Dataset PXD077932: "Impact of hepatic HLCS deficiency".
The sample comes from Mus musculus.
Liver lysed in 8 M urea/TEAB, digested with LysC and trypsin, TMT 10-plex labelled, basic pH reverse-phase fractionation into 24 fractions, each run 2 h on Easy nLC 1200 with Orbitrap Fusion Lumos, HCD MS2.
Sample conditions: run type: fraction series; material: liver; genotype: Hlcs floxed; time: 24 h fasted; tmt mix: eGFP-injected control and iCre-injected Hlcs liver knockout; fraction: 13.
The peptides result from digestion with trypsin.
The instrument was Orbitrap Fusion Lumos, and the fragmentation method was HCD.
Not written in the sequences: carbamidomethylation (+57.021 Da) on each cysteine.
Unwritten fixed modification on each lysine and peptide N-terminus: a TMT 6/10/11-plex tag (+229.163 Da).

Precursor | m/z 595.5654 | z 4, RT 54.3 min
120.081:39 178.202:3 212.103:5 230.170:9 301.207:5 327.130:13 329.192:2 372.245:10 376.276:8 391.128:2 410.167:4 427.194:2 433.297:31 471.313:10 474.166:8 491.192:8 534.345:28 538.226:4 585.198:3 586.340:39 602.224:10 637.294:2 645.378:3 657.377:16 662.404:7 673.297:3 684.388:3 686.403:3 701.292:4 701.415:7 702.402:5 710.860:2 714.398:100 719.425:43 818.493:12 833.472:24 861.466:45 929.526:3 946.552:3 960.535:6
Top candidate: AAVDAGFVPNDM[Oxidation]QVGQTGK
Chance of being right: 99%
Calculated monoisotopic mass: 2378.2306 Da; Error: +0.8 ppm; Bonds covered: 15 of 18; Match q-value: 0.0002; Protein: Electron transfer flavoprotein subunit alpha, mitochondrial (Etfa, Q99LC5); Residues: 250-268; Taxon: Mus musculus; Measured neutral mass: 2378.232 Da; Residues the ladder does not order: P9-M12
Annotated peaks:
120.081 39 immonium F
178.202 3 unassigned
212.103 5 internal-PN
230.170 9 tag ion
301.207 5 b1
327.130 13 internal-PND
329.192 2 unassigned
372.245 10 b2
376.276 8 y1
391.128 2 internal-DM[Oxidation]Q
410.167 4 unassigned
427.194 2 unassigned
433.297 31 y2
471.313 10 b3
474.166 8 internal-PNDM[Oxidation]
491.192 8 unassigned
534.345 28 y3
538.226 4 unassigned
585.198 3 unassigned
586.340 39 b4
602.224 10 internal-PNDM[Oxidation]Q
637.294 2 unassigned
645.378 3 y4-NH3
657.377 16 b5
662.404 7 y4
673.297 3 unassigned
684.388 3 unassigned
686.403 3 a6
701.292 4 internal-PNDM[Oxidation]QV
701.415 7 y5-H2O
702.402 5 y5-NH3
710.860 2 unassigned
714.398 100 b6
719.425 43 y5
818.493 12 y6
833.472 24 a7
861.466 45 b7
929.526 3 y7-NH3
946.552 3 y7
960.535 6 b8